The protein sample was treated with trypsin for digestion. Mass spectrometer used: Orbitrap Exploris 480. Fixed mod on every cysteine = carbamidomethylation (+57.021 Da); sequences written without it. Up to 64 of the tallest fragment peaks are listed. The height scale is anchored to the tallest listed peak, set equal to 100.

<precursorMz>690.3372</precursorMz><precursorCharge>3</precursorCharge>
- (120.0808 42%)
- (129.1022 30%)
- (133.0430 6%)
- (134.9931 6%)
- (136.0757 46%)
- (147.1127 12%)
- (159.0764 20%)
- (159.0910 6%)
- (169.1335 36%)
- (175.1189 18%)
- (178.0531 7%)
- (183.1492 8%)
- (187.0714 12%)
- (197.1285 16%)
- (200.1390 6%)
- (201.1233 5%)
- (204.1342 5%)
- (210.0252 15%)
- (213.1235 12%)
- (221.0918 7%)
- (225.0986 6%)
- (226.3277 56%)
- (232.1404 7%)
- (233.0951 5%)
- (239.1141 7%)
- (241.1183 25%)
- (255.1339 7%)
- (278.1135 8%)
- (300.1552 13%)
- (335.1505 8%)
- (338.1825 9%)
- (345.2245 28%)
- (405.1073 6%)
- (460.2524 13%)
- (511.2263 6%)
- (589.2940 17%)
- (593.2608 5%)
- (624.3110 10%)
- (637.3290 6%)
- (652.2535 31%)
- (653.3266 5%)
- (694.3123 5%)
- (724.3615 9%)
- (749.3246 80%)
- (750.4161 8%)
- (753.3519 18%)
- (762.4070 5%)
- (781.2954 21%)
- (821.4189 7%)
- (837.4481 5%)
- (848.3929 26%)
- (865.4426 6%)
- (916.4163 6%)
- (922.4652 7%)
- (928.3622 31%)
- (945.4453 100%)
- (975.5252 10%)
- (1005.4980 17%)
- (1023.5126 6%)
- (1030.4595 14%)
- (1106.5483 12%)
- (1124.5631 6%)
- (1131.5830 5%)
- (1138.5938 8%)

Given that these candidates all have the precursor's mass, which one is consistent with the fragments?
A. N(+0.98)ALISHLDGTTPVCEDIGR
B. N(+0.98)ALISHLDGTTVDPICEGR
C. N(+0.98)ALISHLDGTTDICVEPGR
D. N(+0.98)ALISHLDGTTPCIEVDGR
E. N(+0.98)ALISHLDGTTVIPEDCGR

The peptide is N(+0.98)ALISHLDGTTPVCEDIGR (A). Matches (b and y ions) = 16 for A, 11 for B, 11 for C, 12 for D and 11 for E.

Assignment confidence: 99%
Peak labels:
133.0430 → imm. C(cam)
159.0764 → a2
175.1189 → y1
187.0714 → b2
232.1404 → y2
300.1552 → b3
338.1825 → internal ISH
345.2245 → y3
405.1073 → internal CED
460.2524 → y4
589.2940 → y5
637.3290 → b6
749.3246 → y6
750.4161 → b7
837.4481 → a8
848.3929 → y7
865.4426 → b8
922.4652 → b9
945.4453 → y8
1005.4980 → b10-H2O
1023.5126 → b10
1106.5483 → b11-H2O
1124.5631 → b11